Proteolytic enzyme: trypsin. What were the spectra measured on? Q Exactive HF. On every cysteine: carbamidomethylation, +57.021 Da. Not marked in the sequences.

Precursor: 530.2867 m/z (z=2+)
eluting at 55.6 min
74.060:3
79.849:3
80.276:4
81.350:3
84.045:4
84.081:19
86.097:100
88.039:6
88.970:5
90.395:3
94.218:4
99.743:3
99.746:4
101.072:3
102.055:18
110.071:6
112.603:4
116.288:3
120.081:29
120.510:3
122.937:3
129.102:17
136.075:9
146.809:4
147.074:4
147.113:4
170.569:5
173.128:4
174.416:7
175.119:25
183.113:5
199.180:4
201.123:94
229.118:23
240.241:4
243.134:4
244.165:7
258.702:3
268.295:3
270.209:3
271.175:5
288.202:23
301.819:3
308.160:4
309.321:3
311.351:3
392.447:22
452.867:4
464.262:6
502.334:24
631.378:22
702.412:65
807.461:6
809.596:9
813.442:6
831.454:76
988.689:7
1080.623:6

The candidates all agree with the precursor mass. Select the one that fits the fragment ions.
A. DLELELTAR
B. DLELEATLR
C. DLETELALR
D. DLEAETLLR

Which one? D, DLEAETLLR. Counting the matched b and y ions gives 4 for A, 5 for B, 5 for C and 7 for D.

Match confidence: 99%
Peak annotations:
86.10,L/I immonium
201.12,a2
831.45,y7
702.41,y6
175.12,y1
502.33,y4
288.20,y2
229.12,b2
631.38,y5
102.06,E immonium
88.04,a1
464.26,y8-NH3++
813.44,y7-H2O
271.18,y2-NH3
243.13,internal LE
84.05,E-H2O immonium
74.06,T immonium